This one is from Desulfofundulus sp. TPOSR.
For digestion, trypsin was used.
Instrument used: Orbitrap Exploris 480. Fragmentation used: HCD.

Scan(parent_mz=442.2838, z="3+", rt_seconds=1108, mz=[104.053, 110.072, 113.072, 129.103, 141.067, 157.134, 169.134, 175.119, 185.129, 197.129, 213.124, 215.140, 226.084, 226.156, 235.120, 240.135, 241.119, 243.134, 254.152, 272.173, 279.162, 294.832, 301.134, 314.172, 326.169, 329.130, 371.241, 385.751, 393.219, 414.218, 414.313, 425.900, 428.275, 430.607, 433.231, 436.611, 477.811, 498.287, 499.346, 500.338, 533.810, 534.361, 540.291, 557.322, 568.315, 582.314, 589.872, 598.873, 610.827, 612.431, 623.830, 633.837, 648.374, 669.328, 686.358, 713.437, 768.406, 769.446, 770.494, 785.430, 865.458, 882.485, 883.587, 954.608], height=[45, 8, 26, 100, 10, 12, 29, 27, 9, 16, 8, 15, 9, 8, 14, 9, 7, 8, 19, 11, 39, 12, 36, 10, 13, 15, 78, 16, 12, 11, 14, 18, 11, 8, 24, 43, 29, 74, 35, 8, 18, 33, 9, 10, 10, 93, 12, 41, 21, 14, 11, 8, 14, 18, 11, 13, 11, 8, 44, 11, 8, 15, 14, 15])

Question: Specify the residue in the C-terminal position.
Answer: Residue: arginine (R).

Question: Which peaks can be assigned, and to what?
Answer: y3+ at 371.241 | y7+ at 770.494 | p-NH3+++ at 436.611 | y11++ at 598.873 | y4+ at 499.346 | y10++ at 534.361 | b9++ at 477.811 | y1+ at 175.119 | y7++ at 385.751 | b9+ at 954.608 | y8+ at 883.587 | y5+ at 612.431 | b7+ at 713.437 | y11-H2O++ at 589.872 | int ELA at 314.172 | b2-H2O+ at 240.135 | b4-NH3++ at 213.124 | b2-NH3+ at 241.119

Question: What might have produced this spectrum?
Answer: {"KELALGTIKPVR": 0.99}

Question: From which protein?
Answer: DNA-binding transcriptional regulator, LysR family (SAMN02745219_01473, A0A1M6FHP0, Desulfofundulus thermosubterraneus), residues 247 to 258.

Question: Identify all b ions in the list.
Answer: b7 and b9.

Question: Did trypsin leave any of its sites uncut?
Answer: n = 1; after K1.